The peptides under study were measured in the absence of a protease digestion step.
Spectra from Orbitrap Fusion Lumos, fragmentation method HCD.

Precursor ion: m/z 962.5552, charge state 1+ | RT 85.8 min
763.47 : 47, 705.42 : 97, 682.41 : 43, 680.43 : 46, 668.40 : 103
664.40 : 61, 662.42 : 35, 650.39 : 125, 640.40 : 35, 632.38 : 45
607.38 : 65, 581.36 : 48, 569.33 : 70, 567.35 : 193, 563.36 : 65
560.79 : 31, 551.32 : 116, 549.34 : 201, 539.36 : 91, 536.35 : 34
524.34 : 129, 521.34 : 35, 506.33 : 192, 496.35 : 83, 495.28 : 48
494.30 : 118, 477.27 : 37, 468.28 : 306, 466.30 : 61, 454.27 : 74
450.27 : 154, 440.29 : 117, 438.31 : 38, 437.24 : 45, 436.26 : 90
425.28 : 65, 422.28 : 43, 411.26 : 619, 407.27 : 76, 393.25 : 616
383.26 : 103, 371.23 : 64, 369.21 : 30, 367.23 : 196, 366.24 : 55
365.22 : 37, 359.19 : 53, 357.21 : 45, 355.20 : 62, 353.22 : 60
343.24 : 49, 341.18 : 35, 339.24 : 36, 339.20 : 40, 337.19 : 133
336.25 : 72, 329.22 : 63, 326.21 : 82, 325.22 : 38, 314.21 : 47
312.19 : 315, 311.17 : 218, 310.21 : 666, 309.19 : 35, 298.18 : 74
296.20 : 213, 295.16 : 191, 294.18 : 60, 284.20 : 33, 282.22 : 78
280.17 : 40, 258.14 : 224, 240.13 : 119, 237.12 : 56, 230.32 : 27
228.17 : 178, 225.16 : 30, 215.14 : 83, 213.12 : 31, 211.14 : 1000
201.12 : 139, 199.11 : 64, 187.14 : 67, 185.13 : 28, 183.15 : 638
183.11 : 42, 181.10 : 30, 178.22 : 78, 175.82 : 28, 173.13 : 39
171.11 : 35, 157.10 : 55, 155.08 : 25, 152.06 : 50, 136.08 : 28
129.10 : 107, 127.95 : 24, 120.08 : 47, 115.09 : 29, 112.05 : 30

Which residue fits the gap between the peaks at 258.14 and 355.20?
Between the peaks lies a gap of 97.06, matching proline (P), for which the residue mass is 97.05.

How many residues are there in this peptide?
Its length is 9 residues.

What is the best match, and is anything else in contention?
GVTPIVTLY
Assignment confidence: 0.99

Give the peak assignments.
b5 468.28 | b3 258.14 | b6-H2O 549.34 | b6 567.35 | y2 295.16 | b5-H2O 450.27 | b4-H2O 337.19 | b7-H2O 650.39 | a5 440.29 | a2 129.10 | b7 668.40 | y6 705.42 | a6 539.36 | b4 355.20 | b2 157.10 | y4 495.28 | b8-H2O 763.47 | y4-H2O 477.27 | a7 640.40 | imm. Y 136.08

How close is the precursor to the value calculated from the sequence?
Referenced to the computed m/z of 962.5557, the error is -0.5 ppm.

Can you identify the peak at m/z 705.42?
m/z: 705.42 | Ion: y6 | Description: the last 6 residues (PIVTLY), charge 1+